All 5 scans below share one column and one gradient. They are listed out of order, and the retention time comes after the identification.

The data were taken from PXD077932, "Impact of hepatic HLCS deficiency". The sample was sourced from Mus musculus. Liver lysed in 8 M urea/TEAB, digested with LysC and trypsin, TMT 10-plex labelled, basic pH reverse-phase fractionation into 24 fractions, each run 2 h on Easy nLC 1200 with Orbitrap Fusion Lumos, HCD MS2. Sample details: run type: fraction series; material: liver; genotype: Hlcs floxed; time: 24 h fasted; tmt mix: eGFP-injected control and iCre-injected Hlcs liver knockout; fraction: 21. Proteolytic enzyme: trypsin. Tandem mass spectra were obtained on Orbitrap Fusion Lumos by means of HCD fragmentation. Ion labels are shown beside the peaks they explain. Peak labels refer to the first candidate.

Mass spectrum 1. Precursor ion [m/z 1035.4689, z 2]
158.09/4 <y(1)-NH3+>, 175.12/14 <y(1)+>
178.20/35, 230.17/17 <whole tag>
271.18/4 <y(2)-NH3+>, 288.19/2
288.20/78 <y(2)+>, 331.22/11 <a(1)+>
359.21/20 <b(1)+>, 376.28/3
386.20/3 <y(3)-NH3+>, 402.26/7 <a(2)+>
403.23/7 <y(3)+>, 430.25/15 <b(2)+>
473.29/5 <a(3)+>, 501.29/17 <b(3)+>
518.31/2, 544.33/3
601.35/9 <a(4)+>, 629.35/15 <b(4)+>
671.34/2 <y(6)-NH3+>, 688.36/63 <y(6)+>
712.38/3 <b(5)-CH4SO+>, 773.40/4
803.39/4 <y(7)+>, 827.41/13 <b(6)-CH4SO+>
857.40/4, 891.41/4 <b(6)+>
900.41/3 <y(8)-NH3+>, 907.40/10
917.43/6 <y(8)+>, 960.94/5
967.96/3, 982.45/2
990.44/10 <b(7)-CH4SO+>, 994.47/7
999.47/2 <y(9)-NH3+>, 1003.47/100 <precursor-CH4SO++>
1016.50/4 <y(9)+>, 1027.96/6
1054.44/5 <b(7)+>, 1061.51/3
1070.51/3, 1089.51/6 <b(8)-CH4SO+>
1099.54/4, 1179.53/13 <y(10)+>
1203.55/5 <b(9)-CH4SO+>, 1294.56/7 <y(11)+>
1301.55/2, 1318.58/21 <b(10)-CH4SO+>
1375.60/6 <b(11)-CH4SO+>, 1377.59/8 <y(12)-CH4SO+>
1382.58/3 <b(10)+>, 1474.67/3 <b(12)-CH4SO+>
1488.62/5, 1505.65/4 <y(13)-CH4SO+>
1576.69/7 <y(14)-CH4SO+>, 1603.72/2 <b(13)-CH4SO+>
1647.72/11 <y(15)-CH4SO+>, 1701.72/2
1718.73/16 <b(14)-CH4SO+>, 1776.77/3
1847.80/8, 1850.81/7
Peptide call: (+229.16)-EAAQM(+15.99)DM(+31.99)VNDGVEDLR
Est. probability: 0.90
Also possible: none
tR = 46.7 min

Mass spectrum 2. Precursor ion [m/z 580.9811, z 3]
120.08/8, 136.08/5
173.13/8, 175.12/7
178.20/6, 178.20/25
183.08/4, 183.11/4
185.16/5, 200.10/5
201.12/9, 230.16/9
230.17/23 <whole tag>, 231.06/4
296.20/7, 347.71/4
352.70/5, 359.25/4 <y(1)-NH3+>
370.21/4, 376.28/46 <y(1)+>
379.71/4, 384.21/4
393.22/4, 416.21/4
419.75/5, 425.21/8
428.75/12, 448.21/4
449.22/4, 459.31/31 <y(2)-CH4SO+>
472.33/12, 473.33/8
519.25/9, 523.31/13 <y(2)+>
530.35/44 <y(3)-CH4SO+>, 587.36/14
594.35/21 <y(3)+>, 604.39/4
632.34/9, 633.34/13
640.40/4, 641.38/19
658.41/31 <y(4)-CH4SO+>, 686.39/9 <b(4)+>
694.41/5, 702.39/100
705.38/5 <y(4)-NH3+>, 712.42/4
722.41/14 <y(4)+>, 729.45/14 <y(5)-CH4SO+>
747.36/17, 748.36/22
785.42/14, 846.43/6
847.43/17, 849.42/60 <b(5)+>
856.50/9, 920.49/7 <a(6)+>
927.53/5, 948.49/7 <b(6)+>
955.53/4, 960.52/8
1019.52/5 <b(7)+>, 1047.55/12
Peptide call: (+229.16)-LIDDM(+31.99)VAQAM(+15.99)K(+229.16)
Est. probability: 0.90
Also possible: none
tR = 59.1 min

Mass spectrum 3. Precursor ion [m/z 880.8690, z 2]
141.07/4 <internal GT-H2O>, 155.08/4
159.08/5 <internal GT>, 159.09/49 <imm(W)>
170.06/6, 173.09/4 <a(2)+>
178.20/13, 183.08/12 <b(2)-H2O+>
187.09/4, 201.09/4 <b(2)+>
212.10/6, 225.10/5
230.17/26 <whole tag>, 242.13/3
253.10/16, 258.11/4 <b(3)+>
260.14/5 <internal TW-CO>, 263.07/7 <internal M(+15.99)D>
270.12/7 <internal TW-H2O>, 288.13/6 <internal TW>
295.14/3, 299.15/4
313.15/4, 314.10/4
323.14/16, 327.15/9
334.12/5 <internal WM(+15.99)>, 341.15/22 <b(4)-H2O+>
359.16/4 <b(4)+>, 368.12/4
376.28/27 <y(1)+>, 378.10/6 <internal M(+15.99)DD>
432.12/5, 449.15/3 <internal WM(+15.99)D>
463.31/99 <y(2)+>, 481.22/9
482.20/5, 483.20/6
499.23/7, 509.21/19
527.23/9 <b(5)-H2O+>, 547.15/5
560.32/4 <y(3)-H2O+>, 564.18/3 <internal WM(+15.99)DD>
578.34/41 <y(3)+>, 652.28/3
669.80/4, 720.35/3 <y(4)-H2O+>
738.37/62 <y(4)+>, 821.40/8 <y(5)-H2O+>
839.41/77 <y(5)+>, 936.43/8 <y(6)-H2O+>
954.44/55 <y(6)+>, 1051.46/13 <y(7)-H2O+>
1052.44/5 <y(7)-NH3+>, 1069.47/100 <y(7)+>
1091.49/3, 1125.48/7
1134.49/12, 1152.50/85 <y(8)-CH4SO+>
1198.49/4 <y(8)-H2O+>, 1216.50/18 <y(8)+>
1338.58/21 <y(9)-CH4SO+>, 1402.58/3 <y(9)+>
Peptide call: EAGTWM(+15.99)DDTC(+57.02)DSK(+229.16)
Est. probability: 0.99
Also possible: none
tR = 36.4 min

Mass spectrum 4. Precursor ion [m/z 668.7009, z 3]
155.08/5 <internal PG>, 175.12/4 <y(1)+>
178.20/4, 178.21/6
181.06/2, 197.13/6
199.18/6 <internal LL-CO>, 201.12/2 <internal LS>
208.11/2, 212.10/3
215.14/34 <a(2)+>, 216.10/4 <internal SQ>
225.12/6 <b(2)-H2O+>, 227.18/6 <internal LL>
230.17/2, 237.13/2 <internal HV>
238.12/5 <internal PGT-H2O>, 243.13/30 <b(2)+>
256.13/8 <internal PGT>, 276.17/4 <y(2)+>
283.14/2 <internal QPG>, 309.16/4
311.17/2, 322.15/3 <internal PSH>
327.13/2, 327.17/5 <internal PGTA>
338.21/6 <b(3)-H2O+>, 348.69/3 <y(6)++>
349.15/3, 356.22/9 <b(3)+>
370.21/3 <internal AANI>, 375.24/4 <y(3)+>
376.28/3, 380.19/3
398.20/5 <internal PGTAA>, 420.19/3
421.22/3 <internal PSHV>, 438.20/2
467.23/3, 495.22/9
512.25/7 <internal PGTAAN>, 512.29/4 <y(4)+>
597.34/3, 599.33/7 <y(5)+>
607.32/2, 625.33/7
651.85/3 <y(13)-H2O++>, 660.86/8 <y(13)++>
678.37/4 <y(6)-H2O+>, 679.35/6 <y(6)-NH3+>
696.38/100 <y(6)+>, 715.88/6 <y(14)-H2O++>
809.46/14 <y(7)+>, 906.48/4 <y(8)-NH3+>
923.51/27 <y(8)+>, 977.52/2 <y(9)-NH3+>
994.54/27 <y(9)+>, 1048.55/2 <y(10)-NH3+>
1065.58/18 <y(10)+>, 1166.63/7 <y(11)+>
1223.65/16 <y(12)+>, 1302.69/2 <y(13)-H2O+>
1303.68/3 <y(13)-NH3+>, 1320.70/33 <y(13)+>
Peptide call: ELLLSQPGTAANIPSHVTR
Est. probability: 0.99
Also possible: none
tR = 52.5 min

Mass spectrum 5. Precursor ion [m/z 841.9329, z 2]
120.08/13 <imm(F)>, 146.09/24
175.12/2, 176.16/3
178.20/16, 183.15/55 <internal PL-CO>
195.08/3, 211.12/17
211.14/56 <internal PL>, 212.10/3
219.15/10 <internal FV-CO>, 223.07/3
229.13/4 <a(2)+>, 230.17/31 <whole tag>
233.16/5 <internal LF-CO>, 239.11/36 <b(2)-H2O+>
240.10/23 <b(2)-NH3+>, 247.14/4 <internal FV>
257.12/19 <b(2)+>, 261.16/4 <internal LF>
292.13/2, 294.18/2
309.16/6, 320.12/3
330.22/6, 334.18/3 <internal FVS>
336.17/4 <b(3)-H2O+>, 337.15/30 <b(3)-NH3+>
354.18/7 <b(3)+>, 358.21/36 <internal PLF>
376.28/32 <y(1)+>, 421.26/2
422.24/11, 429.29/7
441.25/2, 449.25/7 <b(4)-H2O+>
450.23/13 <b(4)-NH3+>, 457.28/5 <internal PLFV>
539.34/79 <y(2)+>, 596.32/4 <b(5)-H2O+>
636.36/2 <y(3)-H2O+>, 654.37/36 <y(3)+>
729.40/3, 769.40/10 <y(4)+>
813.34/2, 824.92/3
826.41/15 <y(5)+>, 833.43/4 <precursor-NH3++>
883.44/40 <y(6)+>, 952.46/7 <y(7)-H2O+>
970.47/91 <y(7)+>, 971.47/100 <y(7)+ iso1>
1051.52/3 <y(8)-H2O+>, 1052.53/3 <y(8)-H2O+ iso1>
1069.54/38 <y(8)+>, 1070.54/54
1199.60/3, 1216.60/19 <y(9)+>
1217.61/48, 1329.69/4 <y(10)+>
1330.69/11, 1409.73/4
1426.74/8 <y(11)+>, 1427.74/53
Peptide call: QQPLFVSGGDDYK(+229.16)
Est. probability: 0.99
Also possible: none
tR = 54.1 min